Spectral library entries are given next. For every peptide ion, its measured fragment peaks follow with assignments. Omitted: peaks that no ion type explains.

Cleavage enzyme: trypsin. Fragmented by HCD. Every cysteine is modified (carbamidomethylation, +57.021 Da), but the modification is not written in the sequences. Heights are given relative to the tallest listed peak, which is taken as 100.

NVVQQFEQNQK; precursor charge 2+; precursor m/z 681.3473
147.1133:11 y1
186.1240:100 a2
214.1193:57 b2
258.1448:6 y2-17
313.1887:17 b3
389.2138:13 y3
516.2472:7 y8-18^2+
517.2671:9 y4
646.3164:14 y5
793.3840:24 y6
903.4266:6 y7-18
904.4177:15 y7-17
921.4421:21 y7
1031.4974:7 y8-18
1032.4854:22 y8-17
1049.5095:13 y8
1148.5675:24 y9
Reliability: 0.99

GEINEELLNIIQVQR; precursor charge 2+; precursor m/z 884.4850
159.0771:6 a2
175.1198:22 y1
187.0722:19 b2
199.1819:18 internal-LL-28
200.1389:9 internal-IN-28
216.0982:10 internal-NE-28
226.0829:10 internal-NE-18
227.1774:7 internal-LL
228.1354:25 internal-IN
244.0936:21 internal-NE
300.1551:11 b3
303.1783:20 y2
357.1779:12 internal-EIN
373.1368:13 internal-NEE
385.2210:11 y3-17
402.2479:24 y3
486.2220:20 internal-EINE
513.2806:7 y4-17
530.3051:50 y4
543.2455:14 b5
643.3928:55 y5
672.2864:12 b6
756.4781:26 y6
768.3430:8 b7-17
870.5179:89 y7
966.5875:8 y8-17
983.5997:100 y8
1096.6873:69 y9
1225.7383:46 y10
1354.7690:23 y11
1468.8268:20 y12
Reliability: 0.99

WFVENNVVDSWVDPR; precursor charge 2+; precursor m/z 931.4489
159.0924:7 W immonium
175.1194:6 y1
255.1455:2 y2-17
272.1720:100 y2
306.1603:20 a2
334.1559:17 b2
387.2003:2 y3
433.2233:3 b3
672.3498:3 y5
759.3812:8 y6
773.3310:3 b6-17
872.3926:3 b7-17
874.4043:9 y7
955.4555:4 y8-18
973.4786:12 y8
1072.5437:3 y9
1186.5907:4 y10
1300.6251:7 y11
1429.6726:7 y12
1528.7291:5 y13
Reliability: 0.99

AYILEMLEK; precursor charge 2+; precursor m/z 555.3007
129.1022:28 y1-18
130.0867:14 y1-17
136.0759:89 Y immonium
147.1132:28 y1
199.1808:52 internal-IL-28
207.1134:100 a2
227.1760:16 internal-IL
235.1075:47 b2
243.1351:14 internal-LE
258.1459:10 y2-18
261.0908:6 internal-EM
276.1567:14 y2
348.1931:8 b3
356.2191:11 internal-ILE
374.1756:16 internal-LEM
389.2415:15 y3
487.2592:12 internal-ILEM
520.2809:17 y4
649.3231:32 y5
762.4101:56 y6
875.4918:45 y7
Reliability: 0.99

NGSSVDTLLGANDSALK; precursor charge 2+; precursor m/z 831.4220
172.0719:26 b2
217.0827:5 internal-DT
241.0938:14 b3-18
259.1046:22 b3
260.1966:7 y2
328.1258:23 b4-18
331.2347:7 y3
418.2660:11 y4
427.1966:12 b5-18
428.1831:6 b5-17
533.2961:9 y5
644.2580:6 b7-17
647.3416:15 y6
661.2839:7 b7
718.3716:14 y7
758.3796:7 y8-17
775.3951:100 y8
888.4805:69 y9
1001.5537:28 y10
1102.6194:25 y11
1199.6206:10 y12-18
1217.6364:63 y12
1316.6995:14 y13
1403.7313:14 y14
Reliability: 0.99